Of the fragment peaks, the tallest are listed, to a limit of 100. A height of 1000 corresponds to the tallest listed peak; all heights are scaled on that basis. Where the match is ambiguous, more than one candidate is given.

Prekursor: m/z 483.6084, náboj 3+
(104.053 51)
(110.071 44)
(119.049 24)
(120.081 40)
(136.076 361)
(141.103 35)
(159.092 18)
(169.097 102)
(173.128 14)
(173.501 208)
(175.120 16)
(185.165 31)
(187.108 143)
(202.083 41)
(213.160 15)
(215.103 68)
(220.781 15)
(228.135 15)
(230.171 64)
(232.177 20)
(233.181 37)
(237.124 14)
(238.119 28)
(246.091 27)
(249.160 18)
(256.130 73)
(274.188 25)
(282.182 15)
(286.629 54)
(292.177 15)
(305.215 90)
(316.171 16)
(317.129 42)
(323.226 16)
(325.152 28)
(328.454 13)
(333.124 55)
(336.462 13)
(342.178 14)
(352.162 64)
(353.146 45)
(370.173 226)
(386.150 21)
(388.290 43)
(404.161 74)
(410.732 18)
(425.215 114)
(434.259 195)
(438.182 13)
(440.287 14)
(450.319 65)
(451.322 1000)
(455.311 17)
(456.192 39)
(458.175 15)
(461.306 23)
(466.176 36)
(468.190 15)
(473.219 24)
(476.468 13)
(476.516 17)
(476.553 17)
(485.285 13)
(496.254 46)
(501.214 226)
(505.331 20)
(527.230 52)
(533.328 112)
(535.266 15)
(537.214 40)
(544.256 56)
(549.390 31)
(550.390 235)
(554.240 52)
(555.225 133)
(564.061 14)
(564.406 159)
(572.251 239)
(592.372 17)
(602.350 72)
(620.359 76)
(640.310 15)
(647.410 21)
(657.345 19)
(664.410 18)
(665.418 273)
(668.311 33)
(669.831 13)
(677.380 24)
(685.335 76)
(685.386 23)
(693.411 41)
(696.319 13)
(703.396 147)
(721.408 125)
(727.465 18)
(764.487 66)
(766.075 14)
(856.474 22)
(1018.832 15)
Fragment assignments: [(451.322, "y1 +K[TMTpro]"), (564.406, "y2 +I"), (764.487, "y4 +EA"), (501.214, "b4"), (572.251, "b5 +A"), (286.629, "b5^2"), (685.335, "b6 +L"), (274.188, "y2-NH3^2"), (554.240, "b5-H2O"), (555.225, "b5-NH3"), (668.311, "b6-NH3"), (473.219, "a4"), (544.256, "a5"), (305.215, "whole tag")]
Peptide: NRDDALEAIK[TMTpro] [95%]
PTMs: a TMTpro tag on K10 | Monoisotopic mass: 1447.7955 Da | Bond coverage: 5 of 9 | Organism: Mus musculus | Neutral mass: 1447.803 Da

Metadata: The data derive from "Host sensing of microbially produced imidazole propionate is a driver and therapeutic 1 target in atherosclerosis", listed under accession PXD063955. Sampled organism(s): Mus musculus. The peptides come from proteins digested with trypsin. The fragmentation method was HCD, and the measurements were made on Orbitrap Fusion.